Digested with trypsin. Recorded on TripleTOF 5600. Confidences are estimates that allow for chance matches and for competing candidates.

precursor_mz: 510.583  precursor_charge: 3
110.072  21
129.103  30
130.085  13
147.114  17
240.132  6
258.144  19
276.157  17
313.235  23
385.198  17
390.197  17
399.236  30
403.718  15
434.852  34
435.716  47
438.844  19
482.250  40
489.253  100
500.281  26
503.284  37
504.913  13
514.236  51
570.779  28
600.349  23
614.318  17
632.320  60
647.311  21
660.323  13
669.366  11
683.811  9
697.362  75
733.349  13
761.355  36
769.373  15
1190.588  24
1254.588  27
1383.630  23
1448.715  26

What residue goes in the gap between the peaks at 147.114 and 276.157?
Between the peaks lies a gap of 129.043, matching glutamate (E), for which the residue mass is 129.043.

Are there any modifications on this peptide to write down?
Yes, it has oxidation on M5.

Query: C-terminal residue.
Residue: lysine (K).

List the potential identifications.
RLETM[Oxidation]NHELNEK [secure, 99%]

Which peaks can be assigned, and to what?
147.114 y1+; 276.157 y2+; 390.197 y3+; 503.284 y4+; 632.320 y5+; 769.373 y6+; 385.198 y6++; 399.236 b3+; 500.281 b4+; 647.311 b5+; 761.355 b6+; 514.236 b8++; 570.779 b9++; 1254.588 b10+; 1383.630 b11+; 129.103 y1-H2O+; 130.085 y1-NH3+; 258.144 y2-H2O+; 614.318 y5-H2O+; 697.362 b6-CH4SO+; 1190.588 b10-CH4SO+; 683.811 b11-NH3++; 489.253 p-CH4SO+++; 504.913 p-NH3+++; 110.072 immonium H

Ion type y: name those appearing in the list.
y1, y2, y3, y4, y5 and y6.

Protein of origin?
Keratin, type I cytoskeletal 47 kDa-like (LOC109084323, A0A9Q9ZTU0), residues 147 to 158; it is shared, with other genes numbering 6.

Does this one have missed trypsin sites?
Cleavage did not occur after R1; the total is 1.